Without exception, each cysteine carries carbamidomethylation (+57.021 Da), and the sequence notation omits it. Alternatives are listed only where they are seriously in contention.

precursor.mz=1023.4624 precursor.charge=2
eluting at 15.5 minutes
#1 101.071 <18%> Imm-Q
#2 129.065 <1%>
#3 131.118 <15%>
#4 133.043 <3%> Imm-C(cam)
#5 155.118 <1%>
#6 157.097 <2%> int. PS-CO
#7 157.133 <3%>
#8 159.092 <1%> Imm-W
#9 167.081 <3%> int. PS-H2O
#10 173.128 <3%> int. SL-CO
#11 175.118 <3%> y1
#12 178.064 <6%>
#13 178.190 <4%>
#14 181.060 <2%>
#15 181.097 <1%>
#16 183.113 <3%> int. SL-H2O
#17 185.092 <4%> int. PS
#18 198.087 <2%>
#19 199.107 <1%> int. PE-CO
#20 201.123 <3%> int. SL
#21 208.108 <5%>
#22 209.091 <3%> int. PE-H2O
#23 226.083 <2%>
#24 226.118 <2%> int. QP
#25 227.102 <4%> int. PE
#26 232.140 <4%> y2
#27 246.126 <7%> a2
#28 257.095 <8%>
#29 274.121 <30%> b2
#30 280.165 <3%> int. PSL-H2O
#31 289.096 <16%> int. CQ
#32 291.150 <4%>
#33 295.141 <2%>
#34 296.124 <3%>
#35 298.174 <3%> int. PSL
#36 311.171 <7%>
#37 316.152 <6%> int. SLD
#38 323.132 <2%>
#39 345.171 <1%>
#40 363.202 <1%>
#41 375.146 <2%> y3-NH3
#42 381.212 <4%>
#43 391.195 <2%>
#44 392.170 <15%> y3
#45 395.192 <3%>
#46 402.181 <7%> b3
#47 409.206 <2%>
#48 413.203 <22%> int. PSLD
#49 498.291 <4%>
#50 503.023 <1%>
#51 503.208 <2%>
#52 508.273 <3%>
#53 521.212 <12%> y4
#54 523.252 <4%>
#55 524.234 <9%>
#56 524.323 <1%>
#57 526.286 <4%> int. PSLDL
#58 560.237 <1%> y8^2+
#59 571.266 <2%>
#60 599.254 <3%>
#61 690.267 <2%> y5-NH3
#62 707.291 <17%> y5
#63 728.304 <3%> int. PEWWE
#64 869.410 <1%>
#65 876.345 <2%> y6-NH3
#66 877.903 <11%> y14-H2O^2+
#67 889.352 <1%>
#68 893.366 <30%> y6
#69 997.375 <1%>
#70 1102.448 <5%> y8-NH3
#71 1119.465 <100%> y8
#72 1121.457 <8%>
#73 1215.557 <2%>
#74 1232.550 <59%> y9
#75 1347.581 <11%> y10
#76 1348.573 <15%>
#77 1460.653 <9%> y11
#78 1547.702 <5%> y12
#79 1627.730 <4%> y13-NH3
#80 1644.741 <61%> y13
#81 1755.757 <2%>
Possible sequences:
1) LCQPSLDLPEWWECGR (0.99)
Modified residues: only the fixed ones; Molecular formula: C90H132N24O27S2; Calculated mass: 2044.9135 Da; Observed mass: 2044.910 Da

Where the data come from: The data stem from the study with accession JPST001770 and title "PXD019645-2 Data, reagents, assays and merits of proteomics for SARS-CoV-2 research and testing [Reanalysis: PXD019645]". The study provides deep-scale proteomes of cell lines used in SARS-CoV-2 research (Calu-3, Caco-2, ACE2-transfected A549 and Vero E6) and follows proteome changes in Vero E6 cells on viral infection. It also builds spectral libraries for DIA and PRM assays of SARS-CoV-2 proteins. Digested with trypsin. Instrument = Orbitrap Fusion Lumos.